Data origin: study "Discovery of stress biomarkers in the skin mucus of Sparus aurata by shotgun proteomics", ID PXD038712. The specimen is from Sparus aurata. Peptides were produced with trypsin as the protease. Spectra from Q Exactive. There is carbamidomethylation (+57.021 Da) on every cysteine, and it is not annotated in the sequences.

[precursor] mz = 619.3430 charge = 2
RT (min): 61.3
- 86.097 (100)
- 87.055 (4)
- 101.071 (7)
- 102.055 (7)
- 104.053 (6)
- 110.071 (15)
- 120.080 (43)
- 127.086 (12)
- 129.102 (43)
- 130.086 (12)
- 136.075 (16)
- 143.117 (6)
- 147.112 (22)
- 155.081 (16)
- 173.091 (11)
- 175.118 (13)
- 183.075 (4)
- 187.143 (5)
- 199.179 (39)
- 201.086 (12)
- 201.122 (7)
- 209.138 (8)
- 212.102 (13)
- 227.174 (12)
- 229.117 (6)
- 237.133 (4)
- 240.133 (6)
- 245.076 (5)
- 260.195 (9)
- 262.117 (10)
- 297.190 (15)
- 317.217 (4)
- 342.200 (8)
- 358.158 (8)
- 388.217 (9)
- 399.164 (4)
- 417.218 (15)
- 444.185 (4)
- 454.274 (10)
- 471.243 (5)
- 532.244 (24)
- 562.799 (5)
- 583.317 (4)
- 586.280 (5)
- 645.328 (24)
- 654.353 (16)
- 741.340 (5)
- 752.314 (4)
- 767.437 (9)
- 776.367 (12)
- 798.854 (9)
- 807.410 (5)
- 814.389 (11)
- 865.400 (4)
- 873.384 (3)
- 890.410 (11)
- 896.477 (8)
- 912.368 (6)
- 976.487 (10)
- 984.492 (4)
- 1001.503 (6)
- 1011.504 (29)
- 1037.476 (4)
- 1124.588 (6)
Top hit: ILDEIAEHGIK
Probability correct: 0.99
Modifications: none; Molecular formula: C55H92N14O18; Monoisotopic mass: 1236.6714 Da; Backbone bonds with an ion: 10 of 10; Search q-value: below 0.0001; Stretches of unproven order: none
Assignments: immonium L/I at 86.097; y1-H2O+ at 129.102; a2+ at 199.179; y9+ at 1011.504; y1+ at 147.112; y6+ at 654.353; immonium H at 110.071; int. AE at 201.086; b2+ at 227.174; y1-NH3+ at 130.086; int. AE-CO at 173.091; y4+ at 454.274; y7+ at 767.437; y2+ at 260.195; b3+ at 342.200; int. LDE at 358.158; y8+ at 896.477; immonium E at 102.055; int. LD-CO at 201.122; y10+ at 1124.588; int. LD at 229.117; int. DE at 245.076; y10++ at 562.799; b4+ at 471.243; y5+ at 583.317; y3+ at 317.217; int. AE-H2O at 183.075